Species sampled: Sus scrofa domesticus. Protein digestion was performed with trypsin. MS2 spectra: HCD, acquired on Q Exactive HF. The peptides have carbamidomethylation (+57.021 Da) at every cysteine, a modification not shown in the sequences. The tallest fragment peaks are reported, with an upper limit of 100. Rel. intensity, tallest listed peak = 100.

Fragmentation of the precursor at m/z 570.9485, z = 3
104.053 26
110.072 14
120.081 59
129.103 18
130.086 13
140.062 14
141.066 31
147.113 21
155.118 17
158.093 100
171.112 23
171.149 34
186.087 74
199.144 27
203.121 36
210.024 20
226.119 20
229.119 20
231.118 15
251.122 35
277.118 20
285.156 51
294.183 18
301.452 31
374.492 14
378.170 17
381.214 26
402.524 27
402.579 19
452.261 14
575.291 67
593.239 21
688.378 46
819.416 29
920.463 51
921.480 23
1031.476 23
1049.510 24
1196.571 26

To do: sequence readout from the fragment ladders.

At charge 3+, a precursor m/z of 570.9485 gives a neutral mass of 1709.824 Da.

y series, C-terminal residue first, counted from water plus a proton (19.018):
y1 147.113: +128.095 = K
y2 294.183: +147.070 = F
y3 381.214: +87.031 = S
y5 575.291: +194.077 = a gap, perhaps G + H
y6 688.378: +113.087 = L/I
y7 819.416: +131.038 = M
y8 920.463: +101.047 = T
y9 1049.510: +129.047 = E
y10 1196.571: +147.061 = F
Intact peptide (MH+) less the final y ion: 514.26 = residues not identified by this step

b series read N-terminus first; origin at a proton (1.007):
b2 186.087: +185.080 = a gap, perhaps A + N, or G + Q
b3 285.156: +99.069 = V

Joining the ladders at b 285.156 and y 1196.571: 230.11 = a gap, perhaps M + V

Sequence with mass gaps: {185.080}V{230.11}FETML{194.077}SFK. Read L as L or I.

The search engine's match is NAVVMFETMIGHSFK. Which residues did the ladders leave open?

- NA: calculated 185.080, observed 185.080
- VM: calculated 230.109, observed 230.11
- GH: calculated 194.080, observed 194.077
Whole peptide: calculated 1709.827 Da, measured 1709.824.

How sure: 99%
Explained peaks: 104.05 is Imm-M, 110.07 is Imm-H, 120.08 is Imm-F, 129.10 is y(1)-H2O, 130.09 is y(1)-NH3, 147.11 is y(1), 158.09 is a(2), 171.11 is internal-AV, 171.15 is internal-VV-CO, 186.09 is b(2), 199.14 is internal-VV, 203.12 is internal-VM-CO, 231.12 is internal-VM, 251.12 is y(4)-NH3++, 277.12 is internal-FE, 285.16 is b(3), 294.18 is y(2), 381.21 is y(3), 575.29 is y(5), 688.38 is y(6), 819.42 is y(7), 920.46 is y(8), 1049.51 is y(9), 1196.57 is y(10)